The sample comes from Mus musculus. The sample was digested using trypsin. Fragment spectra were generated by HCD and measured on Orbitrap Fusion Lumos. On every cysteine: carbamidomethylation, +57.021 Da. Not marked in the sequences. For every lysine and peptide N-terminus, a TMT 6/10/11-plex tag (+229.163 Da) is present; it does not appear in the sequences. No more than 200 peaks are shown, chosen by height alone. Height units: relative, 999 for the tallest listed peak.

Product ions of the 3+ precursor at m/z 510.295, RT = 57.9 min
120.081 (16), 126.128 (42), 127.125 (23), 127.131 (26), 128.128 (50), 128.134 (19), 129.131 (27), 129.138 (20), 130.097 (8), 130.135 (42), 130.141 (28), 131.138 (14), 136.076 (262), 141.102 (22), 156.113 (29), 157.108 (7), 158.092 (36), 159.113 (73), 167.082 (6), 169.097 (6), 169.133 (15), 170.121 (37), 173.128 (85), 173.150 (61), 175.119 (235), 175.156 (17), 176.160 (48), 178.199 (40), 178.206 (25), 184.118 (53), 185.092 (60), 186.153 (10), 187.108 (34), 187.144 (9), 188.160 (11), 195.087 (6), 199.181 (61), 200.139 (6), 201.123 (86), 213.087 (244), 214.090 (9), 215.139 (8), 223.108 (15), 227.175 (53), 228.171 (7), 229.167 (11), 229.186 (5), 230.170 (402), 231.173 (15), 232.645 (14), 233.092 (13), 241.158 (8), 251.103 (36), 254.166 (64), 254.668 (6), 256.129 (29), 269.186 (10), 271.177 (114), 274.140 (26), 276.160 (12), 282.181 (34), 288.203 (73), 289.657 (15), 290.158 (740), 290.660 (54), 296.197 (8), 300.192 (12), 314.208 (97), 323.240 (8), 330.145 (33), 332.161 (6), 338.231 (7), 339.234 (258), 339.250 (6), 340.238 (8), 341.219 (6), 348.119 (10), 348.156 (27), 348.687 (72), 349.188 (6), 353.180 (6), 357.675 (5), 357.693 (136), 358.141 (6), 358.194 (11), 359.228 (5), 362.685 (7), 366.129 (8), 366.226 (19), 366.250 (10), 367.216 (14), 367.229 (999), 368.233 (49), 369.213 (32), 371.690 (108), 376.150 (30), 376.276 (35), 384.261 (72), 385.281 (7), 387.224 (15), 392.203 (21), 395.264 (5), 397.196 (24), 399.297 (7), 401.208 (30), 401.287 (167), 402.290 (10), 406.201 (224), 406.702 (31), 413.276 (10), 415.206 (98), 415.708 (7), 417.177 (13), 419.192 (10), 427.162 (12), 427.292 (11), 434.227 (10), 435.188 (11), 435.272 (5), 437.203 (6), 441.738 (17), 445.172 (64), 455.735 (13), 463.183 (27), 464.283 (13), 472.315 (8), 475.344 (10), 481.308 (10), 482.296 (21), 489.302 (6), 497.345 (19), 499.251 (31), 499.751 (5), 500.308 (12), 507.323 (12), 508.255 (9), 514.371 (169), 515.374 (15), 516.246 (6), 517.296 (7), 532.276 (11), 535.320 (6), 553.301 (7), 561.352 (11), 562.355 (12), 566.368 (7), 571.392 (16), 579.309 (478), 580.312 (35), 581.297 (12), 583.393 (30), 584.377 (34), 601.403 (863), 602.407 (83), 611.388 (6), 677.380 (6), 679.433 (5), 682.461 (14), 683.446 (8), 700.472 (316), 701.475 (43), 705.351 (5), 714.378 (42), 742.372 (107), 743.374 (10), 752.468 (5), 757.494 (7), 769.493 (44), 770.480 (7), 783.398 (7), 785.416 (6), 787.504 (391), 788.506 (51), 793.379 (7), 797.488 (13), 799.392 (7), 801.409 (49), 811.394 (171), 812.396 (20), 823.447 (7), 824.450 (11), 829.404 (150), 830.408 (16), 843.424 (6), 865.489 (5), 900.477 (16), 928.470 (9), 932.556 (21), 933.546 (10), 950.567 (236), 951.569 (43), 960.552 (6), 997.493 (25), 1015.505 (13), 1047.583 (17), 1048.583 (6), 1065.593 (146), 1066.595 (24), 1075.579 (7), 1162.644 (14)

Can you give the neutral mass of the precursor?
The calculation (m/z − 1.00728) × 3 returns 1527.863 Da.

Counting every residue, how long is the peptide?
The peptide has 11 residues.

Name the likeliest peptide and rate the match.
HPDYSVSLLLR
ID confidence: 99%

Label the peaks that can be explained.
367.23: b1, 601.40: y5, 290.16: b3²⁺, 579.31: b3, 230.17: cleaved tag, 787.50: y7, 700.47: y6, 136.08: immonium Y, 339.23: a1, 213.09: int. PD, 950.57: y8, 175.12: y1, 406.20: b5-H2O²⁺, 811.39: b5-H2O, 514.37: y4, 401.29: y3, 829.40: b5, 1065.59: y9, 271.18: y2-NH3, 371.69: b4²⁺, 742.37: b4, 415.21: b5²⁺, 314.21: int. SLL, 201.12: int. SL, 173.13: int. SL-CO, 602.41: y5 iso1, 288.20: y2, 159.11: int. SV-CO, 384.26: y3-NH3, 199.18: int. LL-CO, 185.09: int. PD-CO, 290.66: b3²⁺ iso1, 227.18: int. LL, 184.12: b1²⁺, 788.51: y7 iso1, 128.13: tag reporter, 801.41: a5, 368.23: b1 iso1, 769.49: y7-H2O, 701.48: y6 iso1, 951.57: y8 iso1, 130.14: tag reporter, 126.13: tag reporter, 714.38: a4, 158.09: y1-NH3, 251.10: int. YS, 580.31: b3 iso1, 187.11: int. SV, 282.18: int. VSL-H2O, 584.38: y5-NH3, 406.70: b5-H2O²⁺ iso1, 499.25: b7-H2O²⁺, 376.15: int. PDY, 583.39: y5-H2O, 256.13: int. SVS-H2O, 130.14: tag reporter, 129.13: tag reporter, 463.18: int. PDYS, 274.14: int. SVS, 127.13: tag reporter, 997.49: b7-H2O, 1066.60: y9 iso1, 127.13: tag reporter, 932.56: y8-H2O, 129.14: tag reporter, 812.40: b5-H2O iso1, 128.13: tag reporter, 497.35: y4-NH3, 1047.58: y9-H2O, 900.48: a6, 830.41: b5 iso1, 387.22: int. SVSL, 223.11: int. YS-CO, 515.37: y4 iso1, 231.17: cleaved tag iso1, 682.46: y6-H2O, 1162.64: y10, 232.65: b2²⁺, 131.14: tag reporter, 1015.51: b7, 464.28: b2, 233.09: int. YS-H2O, 455.74: b6-H2O²⁺, 300.19: int. VSL, 427.29: int. SLLL, 743.37: b4 iso1, 348.12: int. DYS-H2O, 402.29: y3 iso1, 413.28: int. VSLL, 933.55: y8-NH3, 508.26: b7²⁺, 214.09: int. PD iso1, 928.47: b6, 683.45: y6-NH3, 340.24: a1 iso1, 296.20: int. SLL-H2O, 366.13: int. DYS, 415.71: b5²⁺ iso1, 770.48: y7-NH3, 157.11: y1-H2O, 362.69: b4-H2O²⁺, 169.10: int. SV-H2O, 437.20: int. YSVS, 1048.58: y9-H2O iso1, 499.75: b7-H2O²⁺ iso1

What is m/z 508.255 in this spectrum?
The signal at m/z 508.255 corresponds to b7²⁺, namely the first 7 residues (HPDYSVS), charge 2+.

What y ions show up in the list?
y1, y2, y3, y4, y5, y6, y7, y8, y9 and y10.

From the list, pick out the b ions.
b1, b2, b3, b4, b5, b6 and b7.

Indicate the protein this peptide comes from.
Albumin (Alb, P07724), residues 362 to 372.